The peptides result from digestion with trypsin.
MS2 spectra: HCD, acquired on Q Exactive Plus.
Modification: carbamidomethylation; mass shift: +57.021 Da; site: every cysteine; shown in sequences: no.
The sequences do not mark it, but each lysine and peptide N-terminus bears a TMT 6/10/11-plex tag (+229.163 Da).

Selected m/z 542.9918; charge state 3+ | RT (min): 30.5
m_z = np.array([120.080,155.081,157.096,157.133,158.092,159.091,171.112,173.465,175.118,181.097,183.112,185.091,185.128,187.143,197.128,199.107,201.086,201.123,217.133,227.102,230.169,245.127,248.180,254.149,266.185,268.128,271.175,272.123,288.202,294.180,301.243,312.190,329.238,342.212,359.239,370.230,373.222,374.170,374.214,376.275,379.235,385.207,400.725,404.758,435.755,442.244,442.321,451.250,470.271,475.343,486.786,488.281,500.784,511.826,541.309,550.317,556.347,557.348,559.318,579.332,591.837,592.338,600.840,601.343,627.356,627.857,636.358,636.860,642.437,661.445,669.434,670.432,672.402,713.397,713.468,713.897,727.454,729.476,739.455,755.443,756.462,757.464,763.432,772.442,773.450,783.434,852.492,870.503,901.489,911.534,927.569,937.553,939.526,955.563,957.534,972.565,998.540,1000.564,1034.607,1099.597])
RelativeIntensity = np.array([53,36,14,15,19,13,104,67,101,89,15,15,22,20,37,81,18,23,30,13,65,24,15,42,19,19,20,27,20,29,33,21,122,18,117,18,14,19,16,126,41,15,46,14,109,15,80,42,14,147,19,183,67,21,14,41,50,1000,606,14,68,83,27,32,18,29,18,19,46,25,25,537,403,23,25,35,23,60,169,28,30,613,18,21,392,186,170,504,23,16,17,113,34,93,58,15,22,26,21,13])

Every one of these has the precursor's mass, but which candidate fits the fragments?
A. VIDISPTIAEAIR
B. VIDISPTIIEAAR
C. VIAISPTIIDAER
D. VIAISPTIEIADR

Choice A (VIDISPTIAEAIR). b and y ions matched in the spectrum: 16 for A, 13 for B, 4 for C and 5 for D.

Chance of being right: 99%
Fragment ions: b3 = 557.348 | b5 = 757.464 | y5 = 559.318 | b4 = 670.432 | y8 = 870.503 | y6 = 672.402 | y7 = 773.450 | y4 = 488.281 | y8-H2O = 852.492 | b5-H2O = 739.455 | b1 = 329.238 | y3 = 359.239 | b7-H2O = 937.553 | y8++ = 435.755 | PT-CO internal = 171.112 | y1 = 175.118 | b7 = 955.563 | PT-H2O internal = 181.097 | PT internal = 199.107 | b2 = 442.321 | intact tag = 230.169 | y9 = 957.534 | a4 = 642.437 | y9-H2O = 939.526 | a1 = 301.243 | PTI-H2O internal = 294.180 | y7-H2O = 755.443 | AEA internal = 272.123 | IS internal = 201.123 | IA internal = 185.128 | PTI internal = 312.190 | y2-NH3 = 271.175 | y2 = 288.202 | y1-NH3 = 158.092 | AE internal = 201.086 | y3-NH3 = 342.212 | a7 = 927.569 | IS-H2O internal = 183.112 | IAEA internal = 385.207 | IA-CO internal = 157.133 | SP internal = 185.091 | y5-H2O = 541.309 | SP-CO internal = 157.096 | y4-H2O = 470.271